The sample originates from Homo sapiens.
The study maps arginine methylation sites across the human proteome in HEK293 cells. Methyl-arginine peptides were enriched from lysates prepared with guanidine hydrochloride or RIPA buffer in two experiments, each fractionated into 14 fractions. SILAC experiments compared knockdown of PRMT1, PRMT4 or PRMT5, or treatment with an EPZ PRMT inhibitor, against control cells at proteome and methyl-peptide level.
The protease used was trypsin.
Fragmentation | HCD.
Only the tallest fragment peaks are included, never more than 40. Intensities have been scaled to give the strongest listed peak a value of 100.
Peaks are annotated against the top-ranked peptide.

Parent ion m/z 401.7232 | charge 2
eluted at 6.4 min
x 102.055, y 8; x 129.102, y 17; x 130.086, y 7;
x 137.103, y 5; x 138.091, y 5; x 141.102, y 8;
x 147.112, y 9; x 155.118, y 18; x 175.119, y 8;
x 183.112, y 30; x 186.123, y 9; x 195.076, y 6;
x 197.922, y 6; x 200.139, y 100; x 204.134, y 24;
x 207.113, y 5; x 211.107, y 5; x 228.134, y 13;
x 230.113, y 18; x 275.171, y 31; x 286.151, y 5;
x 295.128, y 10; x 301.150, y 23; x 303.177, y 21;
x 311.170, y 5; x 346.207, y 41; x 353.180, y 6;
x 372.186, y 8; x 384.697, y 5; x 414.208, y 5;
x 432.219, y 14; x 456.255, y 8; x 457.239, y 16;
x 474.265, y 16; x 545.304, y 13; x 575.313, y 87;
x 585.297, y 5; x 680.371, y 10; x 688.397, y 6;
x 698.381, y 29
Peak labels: y1 +K 147.11, y2 +G 204.13, y3 +A 275.17, y4 +A 346.21, y5 +Q 474.27, y6 +T 575.31, y7 +L 688.40, b2 +NL 228.13, b4 +TQ 457.24, y1-H2O 129.10, y1-NH3 130.09, y2-H2O 186.12, b2-NH3 211.11, b3-H2O 311.17, a2 200.14, internal TQ 230.11, internal TQA 301.15, internal TQAA 372.19
Interpretation: NLTQAAGK
Confidence: 0.99
Mods: none
Formula: C33H59N11O12
Error: -3.3 ppm
Matched intensity: 65%
Backbone bonds with an ion: 7 of 7
Organism: Homo sapiens
Residues the ladder does not order: none